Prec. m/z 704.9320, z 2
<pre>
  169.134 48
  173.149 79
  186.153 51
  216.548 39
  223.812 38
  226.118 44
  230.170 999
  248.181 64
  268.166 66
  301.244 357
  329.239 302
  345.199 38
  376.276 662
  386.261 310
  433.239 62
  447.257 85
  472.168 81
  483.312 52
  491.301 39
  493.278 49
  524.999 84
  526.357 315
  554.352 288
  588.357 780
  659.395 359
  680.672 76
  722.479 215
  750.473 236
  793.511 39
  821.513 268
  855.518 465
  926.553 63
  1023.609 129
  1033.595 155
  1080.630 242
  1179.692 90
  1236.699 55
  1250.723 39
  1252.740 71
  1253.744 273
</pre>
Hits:
1. [TMT6plex]-VGPAPVAPDK[TMT6plex] (prob. 0.99)
Mods: a TMT 6/10/11-plex tag on the N-terminus and a TMT 6/10/11-plex tag on K10
Molecular formula: C59[13C]8H111N13[15N]2O17
Calculated monoisotopic mass: 1407.8491 Da
Mass error: +0.2 ppm
Matched intensity: 83%
Backbone bonds with an ion: 8 of 9
Order not shown by the fragments: P5-V6
Peak assignments:
GPA internal	226.118
whole tag	230.170
APV internal	268.166
a1+	301.244
b1+	329.239
y1+	376.276
b2+	386.261
b3+	483.312
y2+	491.301
a4+	526.357
b4+	554.352
y3+	588.357
y4+	659.395
a6+	722.479
b6+	750.473
a7+	793.511
b7+	821.513
y6+	855.518
y7+	926.553
y8+	1023.609
b9+	1033.595
y9+	1080.630

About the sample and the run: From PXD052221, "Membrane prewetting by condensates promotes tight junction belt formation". The origin of the sample is Canis lupus familiaris. Sample conditions: strain: MDCK-II. Peptides were generated by digestion with trypsin. Instrument of acquisition: Orbitrap Fusion Lumos.